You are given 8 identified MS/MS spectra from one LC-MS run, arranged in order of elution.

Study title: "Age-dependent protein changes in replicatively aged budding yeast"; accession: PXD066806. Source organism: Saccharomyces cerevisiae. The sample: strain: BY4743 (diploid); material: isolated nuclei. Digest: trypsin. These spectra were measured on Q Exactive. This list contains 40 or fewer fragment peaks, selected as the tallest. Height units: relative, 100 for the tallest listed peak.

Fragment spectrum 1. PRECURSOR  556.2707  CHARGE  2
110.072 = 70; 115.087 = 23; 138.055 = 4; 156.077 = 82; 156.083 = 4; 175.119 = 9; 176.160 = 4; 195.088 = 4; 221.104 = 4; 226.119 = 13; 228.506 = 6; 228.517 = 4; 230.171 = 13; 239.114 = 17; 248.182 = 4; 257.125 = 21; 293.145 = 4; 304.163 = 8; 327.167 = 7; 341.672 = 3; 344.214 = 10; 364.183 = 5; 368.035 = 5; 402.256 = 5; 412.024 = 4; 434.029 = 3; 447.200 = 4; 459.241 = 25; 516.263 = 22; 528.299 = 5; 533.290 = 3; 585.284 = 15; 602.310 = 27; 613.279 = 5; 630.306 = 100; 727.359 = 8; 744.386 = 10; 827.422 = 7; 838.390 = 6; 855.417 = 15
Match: [TMT6plex]-NDGNPQTH 99%
Modifications: a TMT 6/10/11-plex tag on the N-terminus; Elemental formula: C42[13C]4H71N14[15N]O17; Mass error: +1.0 ppm; Protein's organism: Saccharomyces cerevisiae; Order not fixed by the main ion series: none
Identified fragments: imm. H = 110.072 | y1 = 156.077 | int(PQ) = 226.119 | intact tag = 230.171 | y2-18 = 239.114 | y2 = 257.125 | int(PQT) = 327.167 | b1 = 344.214 | b2 = 459.241 | b3 = 516.263 | a4 = 602.310 | b4-17 = 613.279 | b4 = 630.306 | b5 = 727.359 | a6 = 827.422 | b6-17 = 838.390 | b6 = 855.417

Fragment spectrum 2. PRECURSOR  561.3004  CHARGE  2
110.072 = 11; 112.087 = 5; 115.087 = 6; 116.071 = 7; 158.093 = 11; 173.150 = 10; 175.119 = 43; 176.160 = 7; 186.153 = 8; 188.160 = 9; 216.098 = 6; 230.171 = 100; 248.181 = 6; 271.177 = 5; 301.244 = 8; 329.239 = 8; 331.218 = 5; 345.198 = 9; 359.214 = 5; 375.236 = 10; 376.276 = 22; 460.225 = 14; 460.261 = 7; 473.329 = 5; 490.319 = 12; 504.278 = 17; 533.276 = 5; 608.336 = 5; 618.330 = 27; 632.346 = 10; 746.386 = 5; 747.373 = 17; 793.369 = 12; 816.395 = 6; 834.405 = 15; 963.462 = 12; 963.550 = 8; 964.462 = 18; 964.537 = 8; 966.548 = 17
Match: [TMT6plex]-VSSDESLR 99%
Modifications: a TMT 6/10/11-plex tag on the N-terminus; Elemental formula: C43[13C]4H81N12[15N]O18; Mass error: -5.8 ppm; Protein's organism: Saccharomyces cerevisiae; Order not fixed by the main ion series: S2-D4
Identified fragments: imm. R-17 = 112.087 | y1-17 = 158.093 | y1 = 175.119 | intact tag = 230.171 | y2-17 = 271.177 | a1 = 301.244 | b1 = 329.239 | y3 = 375.236 | y4 = 504.278 | b4 = 618.330 | b5 = 747.373 | y7 = 793.369 | b6-18 = 816.395 | b6 = 834.405

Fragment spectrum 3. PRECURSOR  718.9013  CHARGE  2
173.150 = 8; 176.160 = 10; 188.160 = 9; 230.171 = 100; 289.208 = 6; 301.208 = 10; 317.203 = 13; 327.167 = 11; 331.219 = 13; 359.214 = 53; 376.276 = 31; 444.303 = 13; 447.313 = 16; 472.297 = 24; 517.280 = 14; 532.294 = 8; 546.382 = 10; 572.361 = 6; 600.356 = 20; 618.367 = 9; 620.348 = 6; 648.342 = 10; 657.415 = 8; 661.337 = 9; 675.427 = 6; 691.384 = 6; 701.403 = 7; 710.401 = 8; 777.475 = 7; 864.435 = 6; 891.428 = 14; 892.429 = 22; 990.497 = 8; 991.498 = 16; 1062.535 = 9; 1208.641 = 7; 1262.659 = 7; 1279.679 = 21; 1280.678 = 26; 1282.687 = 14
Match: [TMT6plex]-STNETEVAK[TMT6plex] 99%
Modifications: a TMT 6/10/11-plex tag on the N-terminus and a TMT 6/10/11-plex tag on K9; Elemental formula: C55[13C]8H107N13[15N]2O22; Mass error: -3.0 ppm; Protein's organism: Saccharomyces cerevisiae; Order not fixed by the main ion series: T2-N3
Identified fragments: intact tag = 230.171 | a1 = 289.208 | b1 = 317.203 | y1 = 376.276 | y2 = 447.313 | b3 = 532.294 | y3 = 546.382 | y4-18 = 657.415 | b4 = 661.337 | y4 = 675.427 | b6 = 891.428 | b7 = 990.497

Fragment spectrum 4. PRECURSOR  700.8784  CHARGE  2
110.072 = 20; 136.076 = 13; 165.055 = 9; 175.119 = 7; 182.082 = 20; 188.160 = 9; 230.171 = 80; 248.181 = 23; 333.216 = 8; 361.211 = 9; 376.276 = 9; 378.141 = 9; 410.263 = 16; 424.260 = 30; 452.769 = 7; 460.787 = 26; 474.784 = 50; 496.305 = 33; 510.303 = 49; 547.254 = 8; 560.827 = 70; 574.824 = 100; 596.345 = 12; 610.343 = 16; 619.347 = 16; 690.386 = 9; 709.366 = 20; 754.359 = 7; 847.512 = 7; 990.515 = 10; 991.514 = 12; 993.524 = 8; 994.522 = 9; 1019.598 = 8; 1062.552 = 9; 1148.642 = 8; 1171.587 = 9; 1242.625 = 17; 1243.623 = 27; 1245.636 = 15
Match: [TMT6plex]-MK[TMT6plex]ETAEAY 99%
Modifications: a TMT 6/10/11-plex tag on the N-terminus and a TMT 6/10/11-plex tag on K2; Elemental formula: C56[13C]8H103N11[15N]2O19S; Mass error: -0.0 ppm; Order not fixed by the main ion series: K2-E3
Identified fragments: imm. Y = 136.076 | y1 = 182.082 | intact tag = 230.171 | a1 = 333.216 | b1 = 361.211 | b4^2 = 474.784 | b5^2 = 510.303 | b6^2 = 574.824 | b7^2 = 610.343 | b3 = 847.512 | b5 = 1019.598 | b6 = 1148.642

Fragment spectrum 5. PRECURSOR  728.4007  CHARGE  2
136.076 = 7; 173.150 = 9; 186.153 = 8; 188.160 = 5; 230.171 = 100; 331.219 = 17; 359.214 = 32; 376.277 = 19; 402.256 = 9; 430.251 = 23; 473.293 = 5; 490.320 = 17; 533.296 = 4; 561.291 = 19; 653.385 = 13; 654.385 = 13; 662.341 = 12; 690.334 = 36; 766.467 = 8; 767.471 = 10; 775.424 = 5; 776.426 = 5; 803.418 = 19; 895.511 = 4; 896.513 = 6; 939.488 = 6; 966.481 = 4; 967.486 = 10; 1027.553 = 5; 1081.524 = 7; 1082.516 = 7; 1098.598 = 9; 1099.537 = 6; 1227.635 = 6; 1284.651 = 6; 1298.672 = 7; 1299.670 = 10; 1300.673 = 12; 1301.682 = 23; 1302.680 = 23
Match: [TMT6plex]-EAMELYNK[TMT6plex] 99%
Modifications: a TMT 6/10/11-plex tag on the N-terminus and a TMT 6/10/11-plex tag on K8; Elemental formula: C59[13C]8H108N12[15N]2O19S; Mass error: +1.6 ppm; Protein's organism: Saccharomyces cerevisiae; Order not fixed by the main ion series: none
Identified fragments: imm. Y = 136.076 | intact tag = 230.171 | a1 = 331.219 | b1 = 359.214 | y1 = 376.277 | a2 = 402.256 | b2 = 430.251 | y2-17 = 473.293 | y2 = 490.320 | a3 = 533.296 | b3 = 561.291 | y3 = 653.385 | a4 = 662.341 | b4 = 690.334 | y4 = 766.467 | a5 = 775.424 | b5 = 803.418 | y5 = 895.511 | b6 = 966.481

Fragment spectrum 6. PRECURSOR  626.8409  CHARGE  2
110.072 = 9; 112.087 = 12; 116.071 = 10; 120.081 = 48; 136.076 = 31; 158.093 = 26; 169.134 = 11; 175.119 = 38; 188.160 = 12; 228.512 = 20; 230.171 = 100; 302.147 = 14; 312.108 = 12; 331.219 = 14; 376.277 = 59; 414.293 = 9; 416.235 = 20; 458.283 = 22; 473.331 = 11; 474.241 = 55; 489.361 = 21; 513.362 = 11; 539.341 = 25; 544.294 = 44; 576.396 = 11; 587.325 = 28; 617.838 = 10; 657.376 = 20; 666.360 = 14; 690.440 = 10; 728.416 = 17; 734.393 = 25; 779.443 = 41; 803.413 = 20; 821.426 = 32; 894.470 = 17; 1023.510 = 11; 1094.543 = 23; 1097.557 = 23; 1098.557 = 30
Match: [TMT6plex]-EDIFSISGR 99%
Modifications: a TMT 6/10/11-plex tag on the N-terminus; Elemental formula: C52[13C]4H90N13[15N]O18; Mass error: +0.8 ppm; Protein's organism: Saccharomyces cerevisiae; Order not fixed by the main ion series: I6-G8
Identified fragments: imm. R-17 = 112.087 | imm. F = 120.081 | y1-17 = 158.093 | y1 = 175.119 | intact tag = 230.171 | y3-17 = 302.147 | a1 = 331.219 | b2 = 474.241 | b3 = 587.325 | precursor-18^2 = 617.838 | y6 = 666.360 | b4 = 734.393 | y7 = 779.443 | b5-18 = 803.413 | b5 = 821.426 | y8 = 894.470

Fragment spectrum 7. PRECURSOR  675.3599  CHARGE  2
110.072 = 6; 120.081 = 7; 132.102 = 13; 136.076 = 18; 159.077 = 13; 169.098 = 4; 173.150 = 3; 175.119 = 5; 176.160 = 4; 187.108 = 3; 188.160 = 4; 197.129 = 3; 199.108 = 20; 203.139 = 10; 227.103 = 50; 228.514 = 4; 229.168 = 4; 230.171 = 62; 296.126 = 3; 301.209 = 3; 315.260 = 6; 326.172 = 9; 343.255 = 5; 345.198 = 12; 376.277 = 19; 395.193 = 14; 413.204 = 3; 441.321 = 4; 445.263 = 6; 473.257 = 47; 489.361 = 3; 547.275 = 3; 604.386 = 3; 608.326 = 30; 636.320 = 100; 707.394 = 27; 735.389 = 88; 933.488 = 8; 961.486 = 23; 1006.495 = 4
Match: [TMT6plex]-DQYVPEVSAL 99%
Modifications: a TMT 6/10/11-plex tag on the N-terminus; Elemental formula: C58[13C]4H97N12[15N]O20; Mass error: -1.8 ppm; Order not fixed by the main ion series: P5-E6, V7-S8
Identified fragments: y1 = 132.102 | imm. Y = 136.076 | int(SA) = 159.077 | int(VS-18) = 169.098 | int(VS) = 187.108 | int(VP) = 197.129 | int(PE-28) = 199.108 | y2 = 203.139 | int(PE) = 227.103 | intact tag = 230.171 | int(VPE) = 326.172 | b1 = 345.198 | int(PEVS) = 413.204 | a2 = 445.263 | b2 = 473.257 | a3 = 608.326 | b3 = 636.320 | a4 = 707.394 | b4 = 735.389 | a6 = 933.488 | b6 = 961.486

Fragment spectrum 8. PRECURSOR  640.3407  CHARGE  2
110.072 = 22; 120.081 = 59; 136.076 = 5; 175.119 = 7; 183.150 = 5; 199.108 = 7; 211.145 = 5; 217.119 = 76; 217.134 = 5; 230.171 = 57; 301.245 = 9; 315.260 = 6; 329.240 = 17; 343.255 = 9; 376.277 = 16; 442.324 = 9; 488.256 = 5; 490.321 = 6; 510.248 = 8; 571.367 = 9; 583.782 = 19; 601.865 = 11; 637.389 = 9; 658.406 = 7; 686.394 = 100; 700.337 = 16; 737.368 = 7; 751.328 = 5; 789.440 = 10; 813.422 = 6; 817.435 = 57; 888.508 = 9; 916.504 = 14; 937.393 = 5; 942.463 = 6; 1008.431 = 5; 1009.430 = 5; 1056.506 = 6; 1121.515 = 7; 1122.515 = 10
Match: [TMT6plex]-VLEDMVFPT 99%
Modifications: a TMT 6/10/11-plex tag on the N-terminus; Elemental formula: C56[13C]4H95N10[15N]O17S; Mass error: -5.0 ppm; Protein's organism: Saccharomyces cerevisiae; Order not fixed by the main ion series: P8-T9
Identified fragments: imm. F = 120.081 | y2-18 = 199.108 | y2 = 217.119 | intact tag = 230.171 | a1 = 301.245 | b1 = 329.240 | b2 = 442.324 | b3 = 571.367 | b4 = 686.394 | a5 = 789.440 | b5 = 817.435 | a6 = 888.508 | b6 = 916.504